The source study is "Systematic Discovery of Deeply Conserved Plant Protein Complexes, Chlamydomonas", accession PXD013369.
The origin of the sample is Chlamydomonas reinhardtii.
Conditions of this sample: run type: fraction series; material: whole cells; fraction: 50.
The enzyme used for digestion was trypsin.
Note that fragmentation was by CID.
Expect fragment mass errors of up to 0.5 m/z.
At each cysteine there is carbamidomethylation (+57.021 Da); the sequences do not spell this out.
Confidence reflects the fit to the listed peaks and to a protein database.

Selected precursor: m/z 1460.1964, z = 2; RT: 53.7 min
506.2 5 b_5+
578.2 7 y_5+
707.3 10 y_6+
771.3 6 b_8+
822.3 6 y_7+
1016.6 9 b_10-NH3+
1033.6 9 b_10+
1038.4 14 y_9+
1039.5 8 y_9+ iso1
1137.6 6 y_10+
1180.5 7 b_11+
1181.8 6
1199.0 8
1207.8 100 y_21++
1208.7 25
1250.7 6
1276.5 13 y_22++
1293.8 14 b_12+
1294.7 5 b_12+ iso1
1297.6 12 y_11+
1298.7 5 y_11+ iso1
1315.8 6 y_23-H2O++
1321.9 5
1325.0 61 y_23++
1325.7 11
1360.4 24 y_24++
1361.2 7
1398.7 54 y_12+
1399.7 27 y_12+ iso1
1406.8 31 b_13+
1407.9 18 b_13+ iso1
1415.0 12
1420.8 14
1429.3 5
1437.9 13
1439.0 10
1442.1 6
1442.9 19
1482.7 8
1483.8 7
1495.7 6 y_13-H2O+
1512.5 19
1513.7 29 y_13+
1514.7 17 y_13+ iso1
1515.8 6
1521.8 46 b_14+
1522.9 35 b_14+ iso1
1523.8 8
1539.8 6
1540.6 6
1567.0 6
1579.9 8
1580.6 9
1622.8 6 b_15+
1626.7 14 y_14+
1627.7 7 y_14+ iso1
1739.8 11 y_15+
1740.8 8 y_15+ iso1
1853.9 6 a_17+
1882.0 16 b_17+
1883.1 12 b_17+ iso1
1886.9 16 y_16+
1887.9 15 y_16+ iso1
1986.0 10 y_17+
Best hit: TVAPHPPAYVFLIDTCVSEDELSACK 99%
Modified residues: only the fixed ones
Formula: C129H199N31O42S2
Calculated mass: 2918.3830 Da
Precursor mass error: -1.6 ppm
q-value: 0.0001
Taxon: Chlamydomonas reinhardtii